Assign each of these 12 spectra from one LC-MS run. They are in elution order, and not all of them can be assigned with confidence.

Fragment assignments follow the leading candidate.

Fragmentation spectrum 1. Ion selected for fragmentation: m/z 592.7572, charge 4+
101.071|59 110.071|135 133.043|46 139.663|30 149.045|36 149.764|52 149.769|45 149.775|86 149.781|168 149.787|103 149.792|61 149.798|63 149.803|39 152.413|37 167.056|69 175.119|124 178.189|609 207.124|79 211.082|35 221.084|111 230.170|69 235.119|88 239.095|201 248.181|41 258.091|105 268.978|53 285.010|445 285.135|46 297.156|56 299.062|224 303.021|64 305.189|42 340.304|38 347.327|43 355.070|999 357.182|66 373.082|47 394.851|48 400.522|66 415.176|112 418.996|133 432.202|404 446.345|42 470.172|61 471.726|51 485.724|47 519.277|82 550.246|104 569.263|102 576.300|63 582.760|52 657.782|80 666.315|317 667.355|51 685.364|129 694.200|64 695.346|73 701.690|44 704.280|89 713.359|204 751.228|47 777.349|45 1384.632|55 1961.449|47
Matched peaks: 175.119 y1+ +R, 432.202 y3+ +PC[Carbamidomethyl], 569.263 y4+ +H, 285.135 y4++, 666.315 y5+ +P, 519.277 b2+ +[TMT6plex]-AW[Dioxidation], 576.300 b3+ +G, 713.359 b4+ +H, 357.182 b4++, 485.724 b6++ +PC[Carbamidomethyl], 550.246 b7++ +E, 415.176 y3-NH3+, 777.349 y6-NH3+, 695.346 b4-H2O+, 685.364 a4+, 297.156 int(PAQ), 694.200 int(PC[Carbamidomethyl]EM[Oxidation]C[Carbamidomethyl]), 101.071 immonium Q, 110.071 immonium H, 133.043 immonium C(cam), 230.170 cleaved tag
Rank 1: [TMT6plex]-AW[Dioxidation]GHPC[Carbamidomethyl]EM[Oxidation]C[Carbamidomethyl]PAQPHPC[Carbamidomethyl]R
Estimated confidence: 75%
Next best: [TMT6plex]-AW[Dioxidation]GHPC[Carbamidomethyl]EMC[Carbamidomethyl]P[Oxidation]AQPHPC[Carbamidomethyl]R - 10%
The site of the modification is ambiguous.
Protein match: Fibrillin-1 (FBN1, P35555)
Location: 216-232
Species: Homo sapiens
Precursor neutral mass: 2367.000 Da

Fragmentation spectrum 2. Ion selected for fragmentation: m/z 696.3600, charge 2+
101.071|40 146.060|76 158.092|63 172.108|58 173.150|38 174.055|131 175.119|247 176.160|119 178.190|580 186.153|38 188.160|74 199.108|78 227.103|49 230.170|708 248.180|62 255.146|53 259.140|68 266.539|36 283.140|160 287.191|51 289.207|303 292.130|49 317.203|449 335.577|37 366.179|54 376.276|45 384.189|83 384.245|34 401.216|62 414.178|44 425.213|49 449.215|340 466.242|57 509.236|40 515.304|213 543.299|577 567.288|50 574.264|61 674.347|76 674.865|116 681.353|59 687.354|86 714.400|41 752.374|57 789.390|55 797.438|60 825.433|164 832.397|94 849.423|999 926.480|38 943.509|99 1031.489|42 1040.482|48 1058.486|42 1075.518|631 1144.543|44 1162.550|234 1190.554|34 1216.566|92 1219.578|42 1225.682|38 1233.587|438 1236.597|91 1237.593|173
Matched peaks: 175.119 y1+ +R, 466.242 y3+ +W[Trp->Kynurenin]T, 567.288 y4+ +T, 752.374 y6+ +GQ, 849.423 y7+ +P, 425.213 y7++, 1075.518 y9+ +PE, 317.203 b1+ +[TMT6plex]-S, 543.299 b3+ +PE, 825.433 b6+ +PGQ, 926.480 b7+ +T, 158.092 y1-NH3+, 259.140 y2-NH3+, 449.215 y3-NH3+, 832.397 y7-NH3+, 1058.486 y9-NH3+, 289.207 a1+, 515.304 a3+, 797.438 a6+, 687.354 precursor-H2O++, 199.108 int(PE-CO), 227.103 int(PE), 283.140 int(PGQ), 292.130 int(TW[Trp->Kynurenin]), 384.189 int(PGQT), 509.236 int(PEPGQ), 574.264 int(PGQTW[Trp->Kynurenin]), 101.071 immonium Q, 230.170 cleaved tag
Rank 1: [TMT6plex]-SPEPGQTW[Trp->Kynurenin]TR
Estimated confidence: 90%
Precursor mass error: +0.8 ppm
Protein match: Neuroblast differentiation-associated protein AHNAK (AHNAK, Q09666)
Location: 93-102
Species: Homo sapiens
Precursor neutral mass: 1390.705 Da

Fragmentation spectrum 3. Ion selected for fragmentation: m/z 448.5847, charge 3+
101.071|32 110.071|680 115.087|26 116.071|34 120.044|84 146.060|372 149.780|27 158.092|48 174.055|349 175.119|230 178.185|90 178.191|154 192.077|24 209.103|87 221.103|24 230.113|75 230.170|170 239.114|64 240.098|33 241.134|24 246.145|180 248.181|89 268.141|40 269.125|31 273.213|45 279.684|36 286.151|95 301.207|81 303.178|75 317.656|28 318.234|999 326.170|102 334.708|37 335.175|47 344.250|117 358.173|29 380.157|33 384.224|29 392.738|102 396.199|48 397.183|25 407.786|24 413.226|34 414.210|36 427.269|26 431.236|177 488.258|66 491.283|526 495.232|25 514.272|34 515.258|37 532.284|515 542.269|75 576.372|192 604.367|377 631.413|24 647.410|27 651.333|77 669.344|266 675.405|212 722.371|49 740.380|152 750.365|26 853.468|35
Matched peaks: 175.119 y1+ +R, 303.178 y2+ +Q, 431.236 y3+ +Q, 532.284 y4+ +T, 669.344 y5+ +H, 335.175 y5++, 740.380 y6+ +A, 853.468 y7+ +I, 301.207 b1+ +[TMT6plex]-A, 491.283 b2+ +W[Trp->Kynurenin], 604.367 b3+ +I, 675.405 b4+ +A, 158.092 y1-NH3+, 286.151 y2-NH3+, 413.226 y3-H2O+, 414.210 y3-NH3+, 514.272 y4-H2O+, 515.258 y4-NH3+, 651.333 y5-H2O+, 326.170 y5-H2O++, 722.371 y6-H2O+, 273.213 a1+, 576.372 a3+, 647.410 a4+, 209.103 int(AH), 221.103 int(HT-H2O), 230.113 int(TQ), 239.114 int(HT), 358.173 int(TQQ), 495.232 int(HTQQ), 101.071 immonium Q, 110.071 immonium H, 230.170 cleaved tag
Rank 1: [TMT6plex]-AW[Trp->Kynurenin]IAHTQQR
Estimated confidence: 90%
Precursor mass error: +1.0 ppm
Protein match: Reticulocalbin-3 (RCN3, Q96D15)
Location: 104-112
Species: Homo sapiens
Precursor neutral mass: 1342.732 Da

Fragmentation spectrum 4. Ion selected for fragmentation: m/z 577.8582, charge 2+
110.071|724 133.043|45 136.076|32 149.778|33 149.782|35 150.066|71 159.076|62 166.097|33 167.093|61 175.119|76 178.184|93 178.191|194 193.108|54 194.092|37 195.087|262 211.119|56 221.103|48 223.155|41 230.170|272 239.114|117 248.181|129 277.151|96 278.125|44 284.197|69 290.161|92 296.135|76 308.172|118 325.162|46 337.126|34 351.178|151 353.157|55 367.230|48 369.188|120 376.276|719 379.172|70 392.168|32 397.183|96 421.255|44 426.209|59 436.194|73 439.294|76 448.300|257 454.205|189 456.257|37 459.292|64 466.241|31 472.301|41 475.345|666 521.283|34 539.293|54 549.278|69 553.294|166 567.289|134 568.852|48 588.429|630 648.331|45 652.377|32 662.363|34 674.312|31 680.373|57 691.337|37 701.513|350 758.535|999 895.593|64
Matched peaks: 376.276 y1+ +K[TMT6plex], 475.345 y2+ +V, 588.429 y3+ +L, 701.513 y4+ +L, 758.535 y5+ +G, 895.593 y6+ +H, 448.300 y6++, 159.076 b2+ +TG, 397.183 b4+ +TH, 454.205 b5+ +G, 567.289 b6+ +L, 680.373 b7+ +L, 379.172 b4-H2O+, 436.194 b5-H2O+, 549.278 b6-H2O+, 662.363 b7-H2O+, 369.188 a4+, 426.209 a5+, 539.293 a6+, 652.377 a7+, 568.852 precursor-H2O++, 167.093 int(HG-CO), 195.087 int(HG), 211.119 int(TH-CO), 221.103 int(TH-H2O), 239.114 int(TH), 278.125 int(GTH-H2O), 284.197 int(GLL), 296.135 int(GTH), 308.172 int(HGL), 353.157 int(GTHG), 421.255 int(HGLL), 110.071 immonium H, 230.170 cleaved tag
Rank 1: TGTHGLLVK[TMT6plex]
Estimated confidence: 99%
Precursor mass error: -0.3 ppm
Protein match: Alpha-2-macroglobulin (A2M, P01023)
Location: 508-516
Species: Homo sapiens
Precursor neutral mass: 1153.702 Da

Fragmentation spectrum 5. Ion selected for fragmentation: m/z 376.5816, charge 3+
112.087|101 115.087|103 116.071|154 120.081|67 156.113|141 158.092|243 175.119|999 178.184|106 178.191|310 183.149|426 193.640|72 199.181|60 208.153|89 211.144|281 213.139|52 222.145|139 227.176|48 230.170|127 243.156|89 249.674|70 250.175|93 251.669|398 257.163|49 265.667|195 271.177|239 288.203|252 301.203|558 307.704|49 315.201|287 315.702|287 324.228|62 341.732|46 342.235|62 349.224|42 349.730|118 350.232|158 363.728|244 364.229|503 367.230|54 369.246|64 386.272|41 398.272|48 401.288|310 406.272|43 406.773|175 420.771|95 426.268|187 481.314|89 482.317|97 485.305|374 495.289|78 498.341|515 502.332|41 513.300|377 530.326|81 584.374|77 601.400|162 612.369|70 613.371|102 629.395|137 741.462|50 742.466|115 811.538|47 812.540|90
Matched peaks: 175.119 y1+ +R, 288.203 y2+ +L, 401.288 y3+ +I, 498.341 y4+ +P, 249.674 y4++, 741.462 y7+ +GSV, 386.272 b1+ +[TMT6plex]-R, 193.640 b1++, 530.326 b3+ +GS, 265.667 b3++, 629.395 b4+ +V, 315.201 b4++, 363.728 b5++ +P, 158.092 y1-NH3+, 271.177 y2-NH3+, 481.314 y4-NH3+, 426.268 b2-NH3+, 513.300 b3-NH3+, 612.369 b4-NH3+, 502.332 a3+, 601.400 a4+, 183.149 int(PI-CO), 199.181 int(IL-CO), 211.144 int(PI), 227.176 int(IL), 324.228 int(PIL), 112.087 immonium R-NH3, 230.170 cleaved tag, 250.175 y4++ isotope, 315.702 b4++ isotope, 364.229 b5++ isotope, 613.371 b4-NH3+ isotope, 742.466 y7+ isotope
Rank 1: [TMT6plex]-RGSVPILR selected as M+1
Estimated confidence: 99%
Protein match: Protein 4.2 (EPB42, P16452)
Location: 246-253
Species: Homo sapiens
Precursor neutral mass: 1126.723 Da (M+1 peak)

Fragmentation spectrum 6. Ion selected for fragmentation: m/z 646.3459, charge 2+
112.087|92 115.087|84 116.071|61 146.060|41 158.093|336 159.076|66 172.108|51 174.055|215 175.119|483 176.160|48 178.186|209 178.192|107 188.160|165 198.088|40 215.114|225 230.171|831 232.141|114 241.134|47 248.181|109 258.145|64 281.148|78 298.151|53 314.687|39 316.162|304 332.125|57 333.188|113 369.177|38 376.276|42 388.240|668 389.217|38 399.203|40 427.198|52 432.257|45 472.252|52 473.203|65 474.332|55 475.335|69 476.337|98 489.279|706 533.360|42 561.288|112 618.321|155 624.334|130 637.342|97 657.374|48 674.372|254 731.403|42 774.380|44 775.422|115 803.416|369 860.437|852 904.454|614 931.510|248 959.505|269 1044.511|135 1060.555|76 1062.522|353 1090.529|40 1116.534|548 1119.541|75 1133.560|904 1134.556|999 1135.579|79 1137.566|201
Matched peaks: 175.119 y1+ +R, 232.141 y2+ +G, 333.188 y3+ +T, 432.257 y4+ +V, 489.279 y5+ +G, 618.321 y6+ +E, 731.403 y7+ +I, 561.288 b2+ +[TMT6plex]-EW[Oxidation], 674.372 b3+ +I, 803.416 b4+ +E, 860.437 b5+ +G, 959.505 b6+ +V, 1060.555 b7+ +T, 158.093 y1-NH3+, 215.114 y2-NH3+, 316.162 y3-NH3+, 472.252 y5-NH3+, 775.422 a4+, 931.510 a6+, 637.342 precursor-H2O++, 258.145 int(GVT), 112.087 immonium R-NH3, 230.171 cleaved tag
Rank 1: [TMT6plex]-EW[Oxidation]IEGVTGR
Estimated confidence: 75%
Next best: something unlisted - 25%
Precursor neutral mass: 1290.677 Da

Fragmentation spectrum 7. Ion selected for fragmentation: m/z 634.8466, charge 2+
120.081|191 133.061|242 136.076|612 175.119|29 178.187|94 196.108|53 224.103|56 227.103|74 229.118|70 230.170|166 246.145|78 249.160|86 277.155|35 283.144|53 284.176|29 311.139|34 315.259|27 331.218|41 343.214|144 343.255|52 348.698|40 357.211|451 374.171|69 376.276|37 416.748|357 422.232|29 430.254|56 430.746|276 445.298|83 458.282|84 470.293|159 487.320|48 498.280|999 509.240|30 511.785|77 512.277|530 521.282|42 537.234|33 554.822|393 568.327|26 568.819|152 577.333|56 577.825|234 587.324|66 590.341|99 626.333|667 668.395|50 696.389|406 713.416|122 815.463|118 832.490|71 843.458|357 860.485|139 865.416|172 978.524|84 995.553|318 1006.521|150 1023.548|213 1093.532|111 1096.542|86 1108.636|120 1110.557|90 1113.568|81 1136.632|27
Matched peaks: 133.061 y1+ +N, 246.145 y2+ +L, 331.218 b1+ +[TMT6plex]-T, 487.320 b2+ +R, 713.416 b4+ +PE, 357.211 b4++, 860.485 b5+ +F, 430.746 b5++, 1023.548 b6+ +Y, 512.277 b6++, 1136.632 b7+ +L, 568.819 b7++, 229.118 y2-NH3+, 470.293 b2-NH3+, 696.389 b4-NH3+, 348.698 b4-NH3++, 843.458 b5-NH3+, 422.232 b5-NH3++, 1006.521 b6-NH3+, 832.490 a5+, 995.553 a6+, 1108.636 a7+, 626.333 precursor-NH3++, 227.103 int(PE), 249.160 int(YL-CO), 277.155 int(YL), 283.144 int(FY-CO), 311.139 int(FY), 374.171 int(PEF), 537.234 int(PEFY), 120.081 immonium F, 136.076 immonium Y, 230.170 cleaved tag
Rank 1: [TMT6plex]-TRPEFYLN
Estimated confidence: 98%
Precursor mass error: +1.8 ppm
Protein match: Collagen alpha-3(VI) chain (COL6A3, P12111)
Location: 1076-1083
Species: Homo sapiens
Precursor neutral mass: 1267.679 Da

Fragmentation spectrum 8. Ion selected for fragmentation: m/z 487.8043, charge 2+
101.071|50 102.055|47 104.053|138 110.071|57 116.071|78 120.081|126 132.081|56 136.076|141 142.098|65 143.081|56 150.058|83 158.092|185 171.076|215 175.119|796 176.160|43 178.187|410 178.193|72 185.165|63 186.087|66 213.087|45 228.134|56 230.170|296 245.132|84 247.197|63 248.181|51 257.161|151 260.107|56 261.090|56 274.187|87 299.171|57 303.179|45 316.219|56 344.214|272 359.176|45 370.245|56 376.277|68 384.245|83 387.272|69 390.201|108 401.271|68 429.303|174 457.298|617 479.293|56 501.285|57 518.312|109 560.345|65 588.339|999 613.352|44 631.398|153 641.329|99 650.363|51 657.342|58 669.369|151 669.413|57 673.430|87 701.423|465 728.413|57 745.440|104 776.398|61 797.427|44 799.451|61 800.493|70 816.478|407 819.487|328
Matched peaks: 175.119 y1+ +R, 274.187 y2+ +V, 387.272 y3+ +I, 518.312 y4+ +M, 457.298 b3+ +[TMT6plex]-LGG, 588.339 b4+ +M, 701.423 b5+ +I, 800.493 b6+ +V, 158.092 y1-NH3+, 257.161 y2-NH3+, 370.245 y3-NH3+, 501.285 y4-NH3+, 429.303 a3+, 560.345 a4+, 673.430 a5+, 479.293 precursor-NH3++, 245.132 int(MI), 359.176 int(GGMI), 104.053 immonium M, 230.170 cleaved tag
Rank 1: [TMT6plex]-LGGMIVR
Estimated confidence: 85%
Next best: something unlisted - 15%
Precursor mass error: -0.5 ppm
Protein match: ATP synthase peripheral stalk subunit OSCP, mitochondrial (ATP5PO, P48047)
Location: 182-188
Species: Homo sapiens
Precursor neutral mass: 973.594 Da

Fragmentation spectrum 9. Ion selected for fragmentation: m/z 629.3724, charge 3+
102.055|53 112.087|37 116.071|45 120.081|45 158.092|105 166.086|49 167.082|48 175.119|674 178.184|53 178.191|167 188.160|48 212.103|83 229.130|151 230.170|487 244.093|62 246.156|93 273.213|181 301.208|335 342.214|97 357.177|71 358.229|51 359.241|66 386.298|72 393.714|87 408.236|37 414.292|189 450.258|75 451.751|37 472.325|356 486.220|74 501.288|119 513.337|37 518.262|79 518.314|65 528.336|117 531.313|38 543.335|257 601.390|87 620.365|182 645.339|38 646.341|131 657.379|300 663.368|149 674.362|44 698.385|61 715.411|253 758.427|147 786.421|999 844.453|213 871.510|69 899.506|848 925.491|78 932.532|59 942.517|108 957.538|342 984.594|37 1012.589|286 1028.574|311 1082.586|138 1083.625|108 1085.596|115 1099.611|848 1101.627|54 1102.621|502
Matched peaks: 175.119 y1+ +R, 528.336 b3+ +[TMT6plex]-LQG, 657.379 b4+ +E, 899.506 b6+ +LE, 1012.589 b7+ +L, 158.092 y1-NH3+, 698.385 y11-H2O++, 871.510 a6+, 984.594 a7+, 102.055 immonium E, 112.087 immonium R-NH3, 230.170 cleaved tag
Rank 1: [TMT6plex]-LQGELELRRWAQR selected as M+2
Estimated confidence: 40%
Next best: [TMT6plex]-ELAQLVTQQSSLIAR - 5%; something unlisted - 55%
The evidence is split between these peptides.
Precursor neutral mass: 1885.095 Da (M+2 peak)

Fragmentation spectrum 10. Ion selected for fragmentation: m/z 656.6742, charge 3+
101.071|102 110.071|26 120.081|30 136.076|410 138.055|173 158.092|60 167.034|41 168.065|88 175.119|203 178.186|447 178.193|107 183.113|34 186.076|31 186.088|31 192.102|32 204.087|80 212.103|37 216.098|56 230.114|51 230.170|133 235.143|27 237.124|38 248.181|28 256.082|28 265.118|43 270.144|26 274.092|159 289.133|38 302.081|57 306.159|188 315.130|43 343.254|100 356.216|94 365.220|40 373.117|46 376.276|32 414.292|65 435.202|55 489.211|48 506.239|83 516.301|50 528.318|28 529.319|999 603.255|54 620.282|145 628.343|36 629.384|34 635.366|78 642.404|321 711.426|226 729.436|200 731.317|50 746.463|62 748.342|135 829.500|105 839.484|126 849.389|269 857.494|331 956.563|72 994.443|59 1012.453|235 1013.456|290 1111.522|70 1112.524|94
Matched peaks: 175.119 y1+ +R, 306.159 y2+ +M, 435.202 y3+ +E, 506.239 y4+ +A, 620.282 y5+ +N, 748.342 y6+ +Q, 849.389 y7+ +T, 1012.453 y8+ +Y, 1111.522 y9+ +V, 343.254 b1+ +[TMT6plex]-I, 414.292 b2+ +A, 529.319 b3+ +D, 642.404 b4+ +I, 729.436 b5+ +S, 857.494 b6+ +Q, 956.563 b7+ +V, 158.092 y1-NH3+, 289.133 y2-NH3+, 489.211 y4-NH3+, 603.255 y5-NH3+, 731.317 y6-NH3+, 994.443 y8-H2O+, 711.426 b5-H2O+, 839.484 b6-H2O+, 829.500 a6+, 186.088 int(NA), 212.103 int(TQ-H2O), 216.098 int(SQ), 230.114 int(TQ), 237.124 int(YT-CO), 265.118 int(YT), 315.130 int(NAE), 101.071 immonium Q, 136.076 immonium Y, 230.170 cleaved tag, 1013.456 y8+ isotope, 1112.524 y9+ isotope
Rank 1: [TMT6plex]-IADISQVYTQNAEMR
Estimated confidence: 99%
Precursor mass error: +1.1 ppm
Protein match: Proteasome subunit alpha type-6 (PSMA6, P60900)
Location: 118-132
Species: Homo sapiens
Precursor neutral mass: 1967.001 Da

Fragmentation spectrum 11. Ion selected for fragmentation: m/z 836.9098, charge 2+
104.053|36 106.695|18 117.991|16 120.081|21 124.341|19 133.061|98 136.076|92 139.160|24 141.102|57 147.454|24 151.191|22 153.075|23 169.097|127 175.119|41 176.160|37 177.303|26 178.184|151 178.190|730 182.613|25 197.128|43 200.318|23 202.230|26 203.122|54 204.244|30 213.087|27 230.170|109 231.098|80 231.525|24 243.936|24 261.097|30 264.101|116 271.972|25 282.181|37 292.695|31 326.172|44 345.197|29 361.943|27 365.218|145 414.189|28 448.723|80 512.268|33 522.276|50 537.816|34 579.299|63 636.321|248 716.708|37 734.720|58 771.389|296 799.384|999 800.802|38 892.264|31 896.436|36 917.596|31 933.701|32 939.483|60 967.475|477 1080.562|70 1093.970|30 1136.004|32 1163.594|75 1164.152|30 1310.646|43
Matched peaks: 133.061 y1+ +N, 264.101 y2+ +M, 522.276 b2+ +[TMT6plex]-YE, 579.299 b3+ +G, 636.321 b4+ +G, 799.384 b5+ +Y, 896.436 b6+ +P, 967.475 b7+ +A, 1080.562 b8+ +L, 1310.646 b10+ +TE, 1163.594 b9-H2O+, 771.389 a5+, 939.483 a7+, 141.102 int(PA-CO), 169.097 int(PA), 213.087 int(TE-H2O), 231.098 int(TE), 282.181 int(PAL), 104.053 immonium M, 136.076 immonium Y, 230.170 cleaved tag
Rank 1: [TMT6plex]-YEGGYPALTEVMN
Estimated confidence: 99%
Precursor mass error: +2.0 ppm
Protein match: Protein NipSnap homolog 2 (NIPSNAP2, O75323)
Location: 130-142
Species: Homo sapiens
Precursor neutral mass: 1671.805 Da

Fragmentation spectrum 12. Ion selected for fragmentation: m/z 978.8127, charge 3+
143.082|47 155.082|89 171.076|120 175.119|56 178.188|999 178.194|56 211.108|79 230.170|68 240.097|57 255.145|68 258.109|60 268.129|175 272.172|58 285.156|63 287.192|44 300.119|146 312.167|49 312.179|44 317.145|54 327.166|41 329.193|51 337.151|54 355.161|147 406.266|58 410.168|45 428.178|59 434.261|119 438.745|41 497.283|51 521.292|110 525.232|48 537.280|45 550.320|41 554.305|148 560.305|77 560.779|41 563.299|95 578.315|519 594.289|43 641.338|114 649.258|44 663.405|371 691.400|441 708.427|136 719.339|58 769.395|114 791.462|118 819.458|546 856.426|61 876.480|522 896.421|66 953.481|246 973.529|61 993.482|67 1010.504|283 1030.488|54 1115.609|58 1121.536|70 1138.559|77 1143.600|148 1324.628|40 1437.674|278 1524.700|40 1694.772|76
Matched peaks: 175.119 y1+ +R, 272.172 y2+ +P, 329.193 y3+ +G, 497.283 y5+ +PA, 554.305 y6+ +G, 641.338 y7+ +S, 769.395 y9+ +GA, 856.426 y10+ +S, 953.481 y11+ +P, 1010.504 y12+ +G, 1138.559 y13+ +Q, 1324.628 y15+ +GE, 1437.674 y16+ +P[Oxidation], 719.339 y16++, 1524.700 y17+ +S, 1694.772 y19+ +P[Oxidation]G, 896.421 y20++ +P, 287.192 b1+ +[TMT6plex]-G, 434.261 b2+ +F, 521.292 b3+ +S, 578.315 b4+ +G, 691.400 b5+ +L, 819.458 b6+ +Q, 876.480 b7+ +G, 973.529 b8+ +P, 1143.600 b10+ +P[Oxidation]G, 255.145 y2-NH3+, 312.167 y3-NH3+, 537.280 y6-NH3+, 993.482 y12-NH3+, 1121.536 y13-NH3+, 560.779 y13-H2O++, 560.305 b4-H2O+, 406.266 a2+, 550.320 a4+, 663.405 a5+, 791.462 a6+, 1115.609 a10+, 143.082 int(P[Oxidation]G-CO), 155.082 int(GP), 171.076 int(P[Oxidation]G), 211.108 int(PP[Oxidation]), 240.097 int(EQ-H2O), 258.109 int(EQ), 268.129 int(GPP[Oxidation]), 300.119 int(P[Oxidation]GE), 355.161 int(PP[Oxidation]GS), 428.178 int(P[Oxidation]GEQ), 525.232 int(P[Oxidation]GPP[Oxidation]GS), 230.170 cleaved tag
Rank 1: [TMT6plex]-GFSGLQGPP[Oxidation]GPP[Oxidation]GSP[Oxidation]GEQGPSGASGPAGPR
Estimated confidence: 70%
Next best: something unlisted - 30%
Precursor neutral mass: 2933.416 Da

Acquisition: The biological material was derived from Homo sapiens. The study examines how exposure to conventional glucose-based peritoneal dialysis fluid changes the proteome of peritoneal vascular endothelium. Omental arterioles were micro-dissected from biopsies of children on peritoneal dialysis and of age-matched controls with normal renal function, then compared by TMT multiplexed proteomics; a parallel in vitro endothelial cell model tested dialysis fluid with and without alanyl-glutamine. Proteolysis was carried out with trypsin. Acquisition details: instrument Q Exactive, fragmentation HCD.